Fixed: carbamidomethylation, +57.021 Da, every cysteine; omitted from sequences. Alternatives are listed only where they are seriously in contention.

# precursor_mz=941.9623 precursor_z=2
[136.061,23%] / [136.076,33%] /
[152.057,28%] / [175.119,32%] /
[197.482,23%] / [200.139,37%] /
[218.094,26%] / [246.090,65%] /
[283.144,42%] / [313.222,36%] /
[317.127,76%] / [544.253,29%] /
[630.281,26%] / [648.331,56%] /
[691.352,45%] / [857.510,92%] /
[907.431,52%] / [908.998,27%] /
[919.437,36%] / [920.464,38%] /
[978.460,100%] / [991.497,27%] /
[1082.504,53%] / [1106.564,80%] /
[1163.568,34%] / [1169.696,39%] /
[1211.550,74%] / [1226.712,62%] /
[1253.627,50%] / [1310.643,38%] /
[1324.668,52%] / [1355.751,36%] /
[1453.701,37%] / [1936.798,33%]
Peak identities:
| m/z | ion |
|---|---|
| 175.12 | y1 |
| 691.35 | y6 |
| 907.43 | y8 |
| 978.46 | y9 |
| 1106.56 | y10 |
| 1253.63 | y11 |
| 1324.67 | y12 |
| 1453.70 | y13 |
| 246.09 | b2 |
| 317.13 | b3 |
| 630.28 | b6 |
| 218.09 | a2 |
| 200.14 | int. KA |
Likeliest peptide: NMALEAFKATDCSGLVR
Reliability: very strong, 99%
Other possibilities: none found
Precursor mass error: +1.2 ppm
Backbone bonds with an ion: 10 of 16
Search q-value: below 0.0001
Organism: Staphylococcus aureus
Measured neutral mass: 1881.910 Da

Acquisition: Biological source: Staphylococcus aureus. The sample: material: cytoplasmic proteins; method: label-free nanoLC-MS/MS. The proteins were cleaved with trypsin.